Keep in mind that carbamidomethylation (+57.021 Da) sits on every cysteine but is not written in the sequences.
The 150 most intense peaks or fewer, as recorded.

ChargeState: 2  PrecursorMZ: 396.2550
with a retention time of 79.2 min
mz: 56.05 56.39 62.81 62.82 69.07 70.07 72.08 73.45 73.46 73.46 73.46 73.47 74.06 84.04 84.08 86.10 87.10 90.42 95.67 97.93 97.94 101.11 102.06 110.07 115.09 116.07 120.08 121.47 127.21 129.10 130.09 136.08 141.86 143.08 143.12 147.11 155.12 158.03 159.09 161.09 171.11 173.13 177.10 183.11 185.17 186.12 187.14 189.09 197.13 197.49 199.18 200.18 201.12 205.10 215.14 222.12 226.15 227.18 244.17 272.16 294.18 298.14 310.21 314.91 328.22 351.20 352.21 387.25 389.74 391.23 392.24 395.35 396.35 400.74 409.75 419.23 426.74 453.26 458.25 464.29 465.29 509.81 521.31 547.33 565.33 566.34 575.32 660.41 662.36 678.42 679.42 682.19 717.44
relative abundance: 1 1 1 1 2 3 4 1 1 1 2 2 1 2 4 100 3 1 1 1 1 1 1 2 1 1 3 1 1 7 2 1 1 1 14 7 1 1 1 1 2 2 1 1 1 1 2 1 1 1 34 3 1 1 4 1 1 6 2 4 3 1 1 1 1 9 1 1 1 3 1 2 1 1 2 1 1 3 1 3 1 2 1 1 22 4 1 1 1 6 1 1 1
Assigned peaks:
| m/z | ion |
|---|---|
| 147.11 | y1 +K |
| 294.18 | y2 +F |
| 351.20 | y3 +G |
| 464.29 | y4 +L |
| 565.33 | y5 +T |
| 678.42 | y6 +I |
| 227.18 | b2 +II |
| 328.22 | b3 +T |
| 129.10 | y1-H2O |
| 130.09 | y1-NH3 |
| 547.33 | y5-H2O |
| 660.41 | y6-H2O |
| 310.21 | b3-H2O |
| 199.18 | a2 |
| 387.25 | prec-H2O(2+) |
| 143.12 | int(LG-CO) |
| 171.11 | int(LG) |
| 177.10 | int(GF-CO) |
| 187.14 | int(IT-CO) |
| 197.13 | int(IT-H2O) |
| 205.10 | int(GF) |
| 215.14 | int(IT) |
| 272.16 | int(TLG) |
| 419.23 | int(TLGF) |
| 74.06 | Imm-T |
| 84.08 | Imm-K-NH3 |
| 86.10 | Imm-L/I |
| 101.11 | Imm-K |
| 120.08 | Imm-F |
| 87.10 | Imm-L/I+i |
| 200.18 | a2+i |
| 352.21 | y3+i |
| 465.29 | y4+i |
| 566.34 | y5+i |
| 679.42 | y6+i |
Match: IITLGFK
Est. probability: 99%
Close rivals: none close
Mass error: +0.2 ppm; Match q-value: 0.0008; Protein's organism: Nematostella vectensis; Precursor neutral mass: 790.495 Da; Residues whose order the peaks leave open: none

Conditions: Sample from Nematostella vectensis. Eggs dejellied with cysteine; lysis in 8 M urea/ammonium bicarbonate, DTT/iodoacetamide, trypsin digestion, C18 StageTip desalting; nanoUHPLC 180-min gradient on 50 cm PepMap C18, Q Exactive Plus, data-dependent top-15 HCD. Digestion: trypsin. Fragmentation was carried out by HCD.